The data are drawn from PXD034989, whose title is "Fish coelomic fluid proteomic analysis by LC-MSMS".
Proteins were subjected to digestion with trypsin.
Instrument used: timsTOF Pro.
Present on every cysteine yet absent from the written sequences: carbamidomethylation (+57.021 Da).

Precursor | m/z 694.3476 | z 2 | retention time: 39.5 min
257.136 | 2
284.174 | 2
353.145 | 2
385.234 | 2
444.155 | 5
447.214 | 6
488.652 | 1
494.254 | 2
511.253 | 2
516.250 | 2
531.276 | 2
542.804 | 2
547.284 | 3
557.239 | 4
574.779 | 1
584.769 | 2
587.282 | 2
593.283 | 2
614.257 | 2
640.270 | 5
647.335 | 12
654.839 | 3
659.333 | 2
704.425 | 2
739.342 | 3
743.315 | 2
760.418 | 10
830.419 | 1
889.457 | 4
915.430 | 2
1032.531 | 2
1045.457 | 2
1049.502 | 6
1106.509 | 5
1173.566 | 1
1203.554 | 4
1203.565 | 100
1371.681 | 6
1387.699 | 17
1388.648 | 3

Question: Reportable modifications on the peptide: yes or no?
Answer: No, nothing to report.

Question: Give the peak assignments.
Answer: 444.155 internal-PGCE, 447.214 y4, 516.250 y9-H2O++, 557.239 internal-PGCEI, 593.283 y11-H2O++, 647.335 y6, 760.418 y7, 889.457 y8, 1049.502 y9, 1106.509 y10, 1203.565 y11

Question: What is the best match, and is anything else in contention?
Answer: ALPGCEITVGQDK
Match confidence: near certain

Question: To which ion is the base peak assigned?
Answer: m/z 1203.565 is labelled y11, which refers to the last 11 residues (PGCEITVGQDK), charge 1+.

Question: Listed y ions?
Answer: y4, y6, y7, y8, y9, y10 and y11.

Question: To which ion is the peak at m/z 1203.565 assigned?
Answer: The peak at m/z 1203.565 is y11: the last 11 residues (PGCEITVGQDK), charge 1+.

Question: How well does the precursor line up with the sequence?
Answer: Theory gives m/z 694.3479; the error is then -0.5 ppm.